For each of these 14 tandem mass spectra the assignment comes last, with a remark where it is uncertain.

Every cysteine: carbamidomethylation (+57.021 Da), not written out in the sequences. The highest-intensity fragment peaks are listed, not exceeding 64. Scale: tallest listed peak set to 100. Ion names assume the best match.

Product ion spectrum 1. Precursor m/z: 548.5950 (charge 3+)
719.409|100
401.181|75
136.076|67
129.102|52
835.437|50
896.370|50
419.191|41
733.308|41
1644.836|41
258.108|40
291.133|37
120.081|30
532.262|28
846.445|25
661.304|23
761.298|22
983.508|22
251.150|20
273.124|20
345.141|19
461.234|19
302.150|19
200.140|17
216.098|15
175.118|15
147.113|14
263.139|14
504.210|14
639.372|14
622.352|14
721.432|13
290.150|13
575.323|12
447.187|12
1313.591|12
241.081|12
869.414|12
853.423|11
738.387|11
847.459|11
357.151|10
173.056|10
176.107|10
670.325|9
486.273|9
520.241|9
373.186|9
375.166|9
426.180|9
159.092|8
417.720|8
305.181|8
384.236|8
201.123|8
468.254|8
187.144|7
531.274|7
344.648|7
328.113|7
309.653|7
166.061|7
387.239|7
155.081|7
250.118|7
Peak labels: -
What it could be: no reliable match

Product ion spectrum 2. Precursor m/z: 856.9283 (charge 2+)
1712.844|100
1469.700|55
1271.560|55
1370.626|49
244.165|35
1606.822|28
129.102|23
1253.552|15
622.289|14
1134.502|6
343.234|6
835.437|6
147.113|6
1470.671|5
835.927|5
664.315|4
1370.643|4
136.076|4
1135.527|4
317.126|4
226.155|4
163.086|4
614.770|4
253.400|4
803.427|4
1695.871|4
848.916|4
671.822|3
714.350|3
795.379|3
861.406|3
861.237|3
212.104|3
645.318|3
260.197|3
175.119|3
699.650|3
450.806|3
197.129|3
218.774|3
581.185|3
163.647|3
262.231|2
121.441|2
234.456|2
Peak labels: -
What it could be: unassigned

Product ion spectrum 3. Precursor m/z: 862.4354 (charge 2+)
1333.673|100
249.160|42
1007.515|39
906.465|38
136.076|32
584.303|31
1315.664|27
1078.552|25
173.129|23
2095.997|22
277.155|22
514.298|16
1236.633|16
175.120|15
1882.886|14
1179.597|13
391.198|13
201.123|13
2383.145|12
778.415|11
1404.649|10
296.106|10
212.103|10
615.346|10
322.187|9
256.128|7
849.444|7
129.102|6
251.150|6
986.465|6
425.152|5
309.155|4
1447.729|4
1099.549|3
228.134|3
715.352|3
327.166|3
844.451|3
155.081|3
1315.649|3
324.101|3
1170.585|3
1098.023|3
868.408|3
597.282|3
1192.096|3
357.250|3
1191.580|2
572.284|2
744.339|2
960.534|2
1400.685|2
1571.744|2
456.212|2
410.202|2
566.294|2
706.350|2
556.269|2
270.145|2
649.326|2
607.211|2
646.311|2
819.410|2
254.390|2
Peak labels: -
What it could be: unassigned

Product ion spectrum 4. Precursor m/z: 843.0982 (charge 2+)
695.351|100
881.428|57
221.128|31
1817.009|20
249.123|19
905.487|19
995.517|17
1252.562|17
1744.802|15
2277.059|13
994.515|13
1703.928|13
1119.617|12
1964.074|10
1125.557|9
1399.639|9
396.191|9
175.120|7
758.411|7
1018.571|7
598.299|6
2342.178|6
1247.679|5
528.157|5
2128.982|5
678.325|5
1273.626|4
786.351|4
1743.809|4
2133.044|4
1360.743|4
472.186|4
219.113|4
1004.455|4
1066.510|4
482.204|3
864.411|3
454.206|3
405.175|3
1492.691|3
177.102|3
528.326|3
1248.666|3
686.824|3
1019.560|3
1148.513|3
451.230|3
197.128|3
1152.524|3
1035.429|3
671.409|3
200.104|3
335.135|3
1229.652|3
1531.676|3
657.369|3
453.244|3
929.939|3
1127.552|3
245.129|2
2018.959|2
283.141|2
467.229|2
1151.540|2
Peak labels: -
What it could be: not identified

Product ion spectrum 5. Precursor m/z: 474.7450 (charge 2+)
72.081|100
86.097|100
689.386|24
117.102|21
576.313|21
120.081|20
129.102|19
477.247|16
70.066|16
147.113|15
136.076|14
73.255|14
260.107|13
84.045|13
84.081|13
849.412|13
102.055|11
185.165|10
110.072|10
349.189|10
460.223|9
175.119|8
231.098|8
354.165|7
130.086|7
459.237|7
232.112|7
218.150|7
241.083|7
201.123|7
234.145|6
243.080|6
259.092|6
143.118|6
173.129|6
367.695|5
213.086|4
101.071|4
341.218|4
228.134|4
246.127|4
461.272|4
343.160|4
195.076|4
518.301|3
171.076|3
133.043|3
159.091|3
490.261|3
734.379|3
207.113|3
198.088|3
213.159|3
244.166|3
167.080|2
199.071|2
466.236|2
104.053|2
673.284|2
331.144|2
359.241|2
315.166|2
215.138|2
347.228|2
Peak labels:
imm V	72.081
imm K-NH3	84.081
imm L/I	86.097
y1-H2O	129.102
y1-NH3	130.086
imm C(cam)	133.043
y1	147.113
int. LS-CO	173.129
int. LS	201.123
int. NL	228.134
a2	232.112
y2	234.145
b2	260.107
int. NLS	315.166
int. LDN	343.160
y3	347.228
y4	461.272
precursor-NH3++	466.236
y6	689.386
y7	849.412
What it could be:
* VCLDNLSK, probable

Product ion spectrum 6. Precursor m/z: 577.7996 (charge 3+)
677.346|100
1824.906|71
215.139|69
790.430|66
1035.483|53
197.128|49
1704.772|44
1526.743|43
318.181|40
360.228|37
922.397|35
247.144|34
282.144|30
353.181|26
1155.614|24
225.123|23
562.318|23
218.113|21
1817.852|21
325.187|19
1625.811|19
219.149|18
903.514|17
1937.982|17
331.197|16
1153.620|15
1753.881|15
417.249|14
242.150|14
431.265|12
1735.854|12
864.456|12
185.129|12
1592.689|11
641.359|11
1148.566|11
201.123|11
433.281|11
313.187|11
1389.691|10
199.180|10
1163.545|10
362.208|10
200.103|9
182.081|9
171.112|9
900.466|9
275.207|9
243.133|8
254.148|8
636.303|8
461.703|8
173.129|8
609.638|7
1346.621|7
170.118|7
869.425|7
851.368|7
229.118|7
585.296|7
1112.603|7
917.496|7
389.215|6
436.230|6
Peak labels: -
What it could be: no reliable match

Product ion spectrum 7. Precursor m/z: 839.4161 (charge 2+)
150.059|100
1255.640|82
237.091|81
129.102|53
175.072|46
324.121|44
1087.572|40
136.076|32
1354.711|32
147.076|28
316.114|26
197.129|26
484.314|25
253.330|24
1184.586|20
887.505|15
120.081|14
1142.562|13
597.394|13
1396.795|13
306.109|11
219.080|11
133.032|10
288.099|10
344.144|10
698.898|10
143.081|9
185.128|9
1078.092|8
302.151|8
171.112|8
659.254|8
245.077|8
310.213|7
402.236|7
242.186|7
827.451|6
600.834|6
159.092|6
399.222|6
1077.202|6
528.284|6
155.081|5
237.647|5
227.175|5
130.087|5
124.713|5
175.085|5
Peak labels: -
What it could be: unidentified

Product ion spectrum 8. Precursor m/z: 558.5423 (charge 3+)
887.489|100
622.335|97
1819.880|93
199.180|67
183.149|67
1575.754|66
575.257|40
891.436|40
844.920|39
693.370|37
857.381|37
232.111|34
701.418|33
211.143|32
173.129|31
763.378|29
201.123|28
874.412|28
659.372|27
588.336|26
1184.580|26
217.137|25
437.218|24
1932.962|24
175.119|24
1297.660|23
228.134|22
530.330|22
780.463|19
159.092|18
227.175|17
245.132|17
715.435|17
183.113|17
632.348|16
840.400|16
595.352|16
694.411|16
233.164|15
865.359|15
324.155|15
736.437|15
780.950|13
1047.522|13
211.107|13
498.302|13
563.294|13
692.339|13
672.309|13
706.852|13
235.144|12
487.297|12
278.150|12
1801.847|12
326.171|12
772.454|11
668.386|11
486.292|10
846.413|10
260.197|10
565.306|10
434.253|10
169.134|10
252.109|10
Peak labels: -
What it could be: no confident match

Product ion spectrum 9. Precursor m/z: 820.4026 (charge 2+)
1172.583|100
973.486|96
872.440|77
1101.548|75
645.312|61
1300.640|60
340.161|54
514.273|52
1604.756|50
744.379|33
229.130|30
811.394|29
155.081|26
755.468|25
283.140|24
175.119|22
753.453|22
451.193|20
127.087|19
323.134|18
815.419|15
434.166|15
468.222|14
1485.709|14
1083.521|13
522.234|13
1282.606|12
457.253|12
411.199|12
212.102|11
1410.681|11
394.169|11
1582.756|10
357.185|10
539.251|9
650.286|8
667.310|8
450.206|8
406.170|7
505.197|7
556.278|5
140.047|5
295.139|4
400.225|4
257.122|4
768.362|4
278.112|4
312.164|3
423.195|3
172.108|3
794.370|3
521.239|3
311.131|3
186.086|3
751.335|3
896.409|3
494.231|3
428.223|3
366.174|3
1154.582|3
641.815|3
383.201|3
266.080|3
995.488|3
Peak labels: -
What it could be: unknown

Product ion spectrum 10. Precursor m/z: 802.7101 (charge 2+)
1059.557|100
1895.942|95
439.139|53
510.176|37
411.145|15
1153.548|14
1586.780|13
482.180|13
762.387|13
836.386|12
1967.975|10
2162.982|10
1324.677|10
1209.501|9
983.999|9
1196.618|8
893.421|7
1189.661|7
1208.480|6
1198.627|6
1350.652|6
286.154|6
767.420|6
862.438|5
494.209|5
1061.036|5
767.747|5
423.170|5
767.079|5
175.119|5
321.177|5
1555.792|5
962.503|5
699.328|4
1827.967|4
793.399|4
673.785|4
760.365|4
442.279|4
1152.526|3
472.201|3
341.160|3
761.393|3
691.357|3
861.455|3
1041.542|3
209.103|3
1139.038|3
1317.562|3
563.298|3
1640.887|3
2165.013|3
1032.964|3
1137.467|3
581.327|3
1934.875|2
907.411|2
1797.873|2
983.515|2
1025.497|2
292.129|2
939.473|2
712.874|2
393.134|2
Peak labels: -
What it could be: none found

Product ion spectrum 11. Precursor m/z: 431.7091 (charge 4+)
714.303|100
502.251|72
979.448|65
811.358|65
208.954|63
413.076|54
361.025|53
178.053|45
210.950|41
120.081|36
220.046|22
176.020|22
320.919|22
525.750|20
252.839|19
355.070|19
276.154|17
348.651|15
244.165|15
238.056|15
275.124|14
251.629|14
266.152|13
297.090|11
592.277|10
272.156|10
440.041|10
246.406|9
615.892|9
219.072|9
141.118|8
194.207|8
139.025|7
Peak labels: -
What it could be: unassigned

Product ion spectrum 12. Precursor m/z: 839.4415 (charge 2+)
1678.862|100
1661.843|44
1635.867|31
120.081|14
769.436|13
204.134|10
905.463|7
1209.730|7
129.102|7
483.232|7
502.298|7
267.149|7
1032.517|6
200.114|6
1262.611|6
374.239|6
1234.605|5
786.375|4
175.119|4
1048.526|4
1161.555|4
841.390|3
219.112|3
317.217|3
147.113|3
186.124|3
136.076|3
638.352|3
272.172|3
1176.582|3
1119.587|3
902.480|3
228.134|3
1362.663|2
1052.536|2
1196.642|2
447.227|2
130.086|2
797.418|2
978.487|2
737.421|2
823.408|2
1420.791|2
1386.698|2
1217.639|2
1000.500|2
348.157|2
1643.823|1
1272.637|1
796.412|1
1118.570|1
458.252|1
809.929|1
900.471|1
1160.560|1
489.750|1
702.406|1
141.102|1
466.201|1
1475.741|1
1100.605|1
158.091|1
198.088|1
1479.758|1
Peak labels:
imm F	120.081
y1-NH3	158.091
y1	175.119
b2	219.112
b3	348.157
y4	447.227
y7-NH3	786.375
y9-NH3	1000.500
y10	1118.570
y11	1217.639
What it could be:
* FAEIVTLTLQDGSQR, possible

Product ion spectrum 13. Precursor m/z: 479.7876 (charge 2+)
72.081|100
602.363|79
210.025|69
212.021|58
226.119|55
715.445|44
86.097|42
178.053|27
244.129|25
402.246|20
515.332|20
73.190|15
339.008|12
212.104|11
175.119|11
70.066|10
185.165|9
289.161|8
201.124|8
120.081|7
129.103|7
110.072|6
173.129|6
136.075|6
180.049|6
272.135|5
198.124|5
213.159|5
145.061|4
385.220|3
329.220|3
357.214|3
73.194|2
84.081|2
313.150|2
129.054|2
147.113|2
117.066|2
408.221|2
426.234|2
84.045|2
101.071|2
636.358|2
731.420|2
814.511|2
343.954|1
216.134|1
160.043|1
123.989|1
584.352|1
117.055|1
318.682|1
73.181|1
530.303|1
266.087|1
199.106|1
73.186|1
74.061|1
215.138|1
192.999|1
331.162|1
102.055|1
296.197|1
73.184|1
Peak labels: -
What it could be: none found

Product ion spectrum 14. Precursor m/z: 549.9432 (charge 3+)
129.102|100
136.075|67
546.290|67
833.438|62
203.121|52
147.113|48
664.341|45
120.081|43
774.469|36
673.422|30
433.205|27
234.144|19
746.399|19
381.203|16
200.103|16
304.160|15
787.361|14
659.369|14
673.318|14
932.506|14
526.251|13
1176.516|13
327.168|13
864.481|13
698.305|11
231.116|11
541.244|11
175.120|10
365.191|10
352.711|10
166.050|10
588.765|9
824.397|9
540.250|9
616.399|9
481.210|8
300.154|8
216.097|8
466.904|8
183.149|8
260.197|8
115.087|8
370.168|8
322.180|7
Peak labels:
imm F	120.081
y1-H2O	129.102
imm Y	136.075
y1	147.113
a2	203.121
b2	231.116
y2	234.144
y4	526.251
y9++	588.765
y5	673.318
y6	787.361
y9	1176.516
What it could be:
* MVKIPYENFYESK, probable

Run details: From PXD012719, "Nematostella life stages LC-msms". Biological source: Nematostella vectensis. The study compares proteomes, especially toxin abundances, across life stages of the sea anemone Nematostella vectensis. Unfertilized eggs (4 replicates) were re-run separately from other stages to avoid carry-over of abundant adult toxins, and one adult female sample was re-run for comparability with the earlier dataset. The digestion used trypsin. Tandem mass spectra were obtained on Q Exactive. Charge deconvolution was applied to those fragments whose charge was readable.